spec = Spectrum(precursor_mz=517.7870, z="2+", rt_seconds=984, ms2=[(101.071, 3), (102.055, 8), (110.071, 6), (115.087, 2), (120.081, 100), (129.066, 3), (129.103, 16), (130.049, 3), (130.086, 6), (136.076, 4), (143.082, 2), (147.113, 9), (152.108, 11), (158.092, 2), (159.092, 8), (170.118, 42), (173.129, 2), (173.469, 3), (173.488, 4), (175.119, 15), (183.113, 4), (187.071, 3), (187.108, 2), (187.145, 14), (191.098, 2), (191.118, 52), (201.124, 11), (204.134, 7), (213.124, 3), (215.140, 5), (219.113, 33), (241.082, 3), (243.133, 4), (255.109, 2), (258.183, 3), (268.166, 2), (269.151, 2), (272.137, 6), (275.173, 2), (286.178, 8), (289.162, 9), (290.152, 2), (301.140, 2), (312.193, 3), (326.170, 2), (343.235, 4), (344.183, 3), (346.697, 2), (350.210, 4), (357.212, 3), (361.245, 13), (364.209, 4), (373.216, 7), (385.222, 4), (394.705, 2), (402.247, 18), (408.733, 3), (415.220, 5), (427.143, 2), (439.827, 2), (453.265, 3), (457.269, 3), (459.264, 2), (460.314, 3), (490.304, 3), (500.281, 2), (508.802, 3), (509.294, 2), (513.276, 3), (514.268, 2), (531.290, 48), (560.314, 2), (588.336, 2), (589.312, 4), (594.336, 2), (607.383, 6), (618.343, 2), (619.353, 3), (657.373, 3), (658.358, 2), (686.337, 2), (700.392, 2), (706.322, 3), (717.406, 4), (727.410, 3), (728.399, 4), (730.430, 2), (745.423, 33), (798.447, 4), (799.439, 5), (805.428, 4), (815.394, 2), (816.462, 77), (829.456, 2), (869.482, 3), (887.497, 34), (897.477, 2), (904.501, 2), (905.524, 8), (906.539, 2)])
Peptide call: FAAK(hib)ELNR
Posterior probability: 90%
Modifications: hydroxyisobutyrylation on K4
Formula: C46H75N13O14
Mass error: +3.7 ppm
Intensity explained: 64%
Bonds covered: 7 of 7
Order not fixed by the main ion series: none
Fragment matches:
- y1, 175.12
- y2, 289.16
- y3, 402.25
- y4, 531.29
- y5, 745.42
- y5^2, 373.22
- y6, 816.46
- y6^2, 408.73
- y7, 887.50
- b2, 219.11
- b3, 290.15
- y1-17, 158.09
- y3-17, 385.22
- y4-18, 513.28
- y4-17, 514.27
- y5-18, 727.41
- y5-18^2, 364.21
- y6-18, 798.45
- y6-17, 799.44
- y7-18, 869.48
- b3-18, 272.14
- b6-18, 728.40
- a2, 191.12
- int AA-28, 115.09
- int AA, 143.08
- int EL-28, 215.14
- int EL, 243.13
- int AK(hib)-28, 258.18
- int AK(hib), 286.18
- int K(hib)E-18, 326.17
- int K(hib)E, 344.18
- int AAK(hib), 357.21
- int AK(hib)E, 415.22
- int K(hib)EL, 457.27
- Imm-E, 102.06
- Imm-F, 120.08

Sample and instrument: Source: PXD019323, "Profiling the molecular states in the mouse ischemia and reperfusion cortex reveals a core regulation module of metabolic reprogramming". The origin of the sample is Mus musculus. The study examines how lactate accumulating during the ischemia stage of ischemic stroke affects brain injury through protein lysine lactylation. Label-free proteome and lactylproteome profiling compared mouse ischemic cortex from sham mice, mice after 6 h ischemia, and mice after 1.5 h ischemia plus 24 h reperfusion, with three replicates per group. Proteolysis: trypsin. Instrument: Q Exactive Plus, HCD.